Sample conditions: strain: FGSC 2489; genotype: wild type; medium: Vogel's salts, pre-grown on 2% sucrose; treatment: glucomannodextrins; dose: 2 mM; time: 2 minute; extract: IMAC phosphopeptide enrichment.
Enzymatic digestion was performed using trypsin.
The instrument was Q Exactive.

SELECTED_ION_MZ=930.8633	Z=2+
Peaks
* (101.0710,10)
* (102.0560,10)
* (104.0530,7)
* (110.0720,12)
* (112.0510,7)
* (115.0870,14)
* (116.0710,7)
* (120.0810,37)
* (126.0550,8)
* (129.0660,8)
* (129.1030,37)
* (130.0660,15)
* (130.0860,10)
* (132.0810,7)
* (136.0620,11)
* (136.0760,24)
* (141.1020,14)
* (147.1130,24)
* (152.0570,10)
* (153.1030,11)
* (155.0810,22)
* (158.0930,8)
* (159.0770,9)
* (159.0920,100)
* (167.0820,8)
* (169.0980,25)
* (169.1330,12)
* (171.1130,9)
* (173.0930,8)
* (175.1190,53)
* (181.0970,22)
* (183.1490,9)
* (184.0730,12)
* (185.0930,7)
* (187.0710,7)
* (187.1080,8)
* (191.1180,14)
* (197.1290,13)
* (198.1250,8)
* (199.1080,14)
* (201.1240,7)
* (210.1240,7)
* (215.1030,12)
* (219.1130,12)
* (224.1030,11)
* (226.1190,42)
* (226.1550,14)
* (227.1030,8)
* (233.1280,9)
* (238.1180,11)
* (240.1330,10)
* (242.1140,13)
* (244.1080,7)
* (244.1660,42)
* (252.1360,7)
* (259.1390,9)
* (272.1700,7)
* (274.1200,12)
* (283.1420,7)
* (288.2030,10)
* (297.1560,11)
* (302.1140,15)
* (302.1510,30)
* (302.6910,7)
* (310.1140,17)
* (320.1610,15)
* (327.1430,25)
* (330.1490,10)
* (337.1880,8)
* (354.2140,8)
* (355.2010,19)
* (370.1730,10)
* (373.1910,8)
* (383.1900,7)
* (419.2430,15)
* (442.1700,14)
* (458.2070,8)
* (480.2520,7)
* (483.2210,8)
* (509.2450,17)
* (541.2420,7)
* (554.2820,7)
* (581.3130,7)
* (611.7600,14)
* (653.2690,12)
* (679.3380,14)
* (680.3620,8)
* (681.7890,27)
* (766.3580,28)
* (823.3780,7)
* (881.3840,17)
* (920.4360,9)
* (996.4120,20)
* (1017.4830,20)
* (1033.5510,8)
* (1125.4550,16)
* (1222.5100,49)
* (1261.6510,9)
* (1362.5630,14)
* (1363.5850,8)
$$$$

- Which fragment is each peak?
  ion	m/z
immonium W	159.0920
y1	175.1190
y10	1222.5100
y6	766.3580
y12-H3PO4++	681.7890
y8	996.4120
y7	881.3840
y9	1125.4550
y3	419.2430
y12-H3PO4	1362.5630
y10++	611.7600
b2	215.1030
y2	288.2030
immonium E	102.0560
a3	373.1910
a2	187.1080
y1-NH3	158.0930
b4	458.2070
immonium M	104.0530
b5-H3PO4	541.2420

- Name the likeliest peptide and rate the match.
  VDWGT(+79.97)PEDDSMEMLR
Match probability: 0.99

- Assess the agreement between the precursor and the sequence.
  Referenced to the computed m/z of 930.8626, the error is +0.7 ppm.